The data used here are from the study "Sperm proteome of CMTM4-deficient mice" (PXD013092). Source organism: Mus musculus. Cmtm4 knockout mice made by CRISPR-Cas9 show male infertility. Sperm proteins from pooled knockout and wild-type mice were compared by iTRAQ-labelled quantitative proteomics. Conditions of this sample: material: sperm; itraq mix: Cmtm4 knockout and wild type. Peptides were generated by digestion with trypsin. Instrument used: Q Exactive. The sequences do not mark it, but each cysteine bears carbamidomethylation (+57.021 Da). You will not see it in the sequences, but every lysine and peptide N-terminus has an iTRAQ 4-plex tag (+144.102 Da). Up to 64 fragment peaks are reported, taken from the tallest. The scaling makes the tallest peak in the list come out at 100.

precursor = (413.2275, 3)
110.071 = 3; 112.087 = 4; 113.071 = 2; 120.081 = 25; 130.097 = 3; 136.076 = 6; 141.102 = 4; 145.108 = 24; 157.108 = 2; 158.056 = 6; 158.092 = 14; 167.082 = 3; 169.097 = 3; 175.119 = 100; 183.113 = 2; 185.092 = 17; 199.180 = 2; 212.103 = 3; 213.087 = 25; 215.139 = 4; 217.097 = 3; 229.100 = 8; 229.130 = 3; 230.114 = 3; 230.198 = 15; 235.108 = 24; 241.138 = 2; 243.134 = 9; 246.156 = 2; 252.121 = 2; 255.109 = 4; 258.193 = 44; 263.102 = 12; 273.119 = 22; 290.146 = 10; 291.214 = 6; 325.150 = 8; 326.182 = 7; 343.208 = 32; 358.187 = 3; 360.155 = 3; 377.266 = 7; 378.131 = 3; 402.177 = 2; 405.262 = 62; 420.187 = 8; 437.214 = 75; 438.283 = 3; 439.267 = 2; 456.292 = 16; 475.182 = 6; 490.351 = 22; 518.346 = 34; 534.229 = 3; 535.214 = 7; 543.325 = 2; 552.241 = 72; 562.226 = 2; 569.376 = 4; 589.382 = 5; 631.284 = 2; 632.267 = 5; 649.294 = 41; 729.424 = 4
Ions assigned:
| m/z | ion |
|---|---|
| 175.119 | y1+ +R |
| 290.146 | y2+ +D |
| 437.214 | y3+ +F |
| 552.241 | y4+ +D |
| 649.294 | y5+ +P |
| 325.150 | y5++ |
| 258.193 | b1+ +L |
| 405.262 | b2+ +F |
| 518.346 | b3+ +L |
| 589.382 | b4+ +A |
| 157.108 | y1-H2O+ |
| 158.092 | y1-NH3+ |
| 273.119 | y2-NH3+ |
| 420.187 | y3-NH3+ |
| 534.229 | y4-H2O+ |
| 535.214 | y4-NH3+ |
| 631.284 | y5-H2O+ |
| 632.267 | y5-NH3+ |
| 230.198 | a1+ |
| 377.266 | a2+ |
| 490.351 | a3+ |
| 141.102 | internal-AP-CO |
| 169.097 | internal-AP |
| 185.092 | internal-PD-CO |
| 213.087 | internal-PD |
| 235.108 | internal-DF-CO |
| 263.102 | internal-DF |
| 360.155 | internal-PDF |
| 378.131 | internal-DFD |
| 475.182 | internal-PDFD |
| 112.087 | Imm-R-NH3 |
| 120.081 | Imm-F |
| 145.108 | tag ion |
What it could be:
1. LFLAPDFDR (0.99)
Mods: only the fixed ones | Calculated mass: 1236.6625 Da | Intensity explained: 82% | Cleavages seen: 8 of 8 | Protein match: Very-long-chain (3R)-3-hydroxyacyl-CoA dehydratase 3 (Hacd3, Q8K2C9) | Taxon: Mus musculus | Precursor neutral mass: 1236.661 Da | Cleavage: one end was not made by the enzyme